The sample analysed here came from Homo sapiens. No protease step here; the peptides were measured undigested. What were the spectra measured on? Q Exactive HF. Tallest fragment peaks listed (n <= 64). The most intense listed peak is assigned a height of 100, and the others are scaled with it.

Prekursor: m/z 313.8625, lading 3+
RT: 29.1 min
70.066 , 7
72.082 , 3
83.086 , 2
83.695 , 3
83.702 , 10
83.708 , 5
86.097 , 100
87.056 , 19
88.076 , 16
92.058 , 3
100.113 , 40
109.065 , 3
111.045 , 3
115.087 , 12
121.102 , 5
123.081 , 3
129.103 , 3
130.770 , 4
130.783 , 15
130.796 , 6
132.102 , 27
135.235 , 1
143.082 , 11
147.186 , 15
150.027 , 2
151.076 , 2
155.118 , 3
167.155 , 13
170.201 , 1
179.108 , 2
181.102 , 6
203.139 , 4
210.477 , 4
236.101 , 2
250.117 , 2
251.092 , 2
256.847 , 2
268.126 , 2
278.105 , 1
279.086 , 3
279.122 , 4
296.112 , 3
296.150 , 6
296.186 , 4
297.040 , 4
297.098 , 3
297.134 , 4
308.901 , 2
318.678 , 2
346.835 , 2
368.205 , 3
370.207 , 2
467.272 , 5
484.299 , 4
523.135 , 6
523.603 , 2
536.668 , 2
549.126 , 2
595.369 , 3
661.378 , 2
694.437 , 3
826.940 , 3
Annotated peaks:
86.10 immonium L/I
132.10 y1
87.06 a1
70.07 immonium P
467.27 b4
203.14 y2
368.21 b3
595.37 b5
72.08 immonium V
Suggested sequence: NPRVKAAAL
Confidence: 99%
Mods: none; Calculated monoisotopic mass: 938.5661 Da; Error: -0.5 ppm; Cleavages seen: 5 of 8; From protein: Serine palmitoyltransferase 1 (SPTLC1, O15269); Organism: Homo sapiens; Observed mass: 938.566 Da; Stretches of unproven order: N1-R3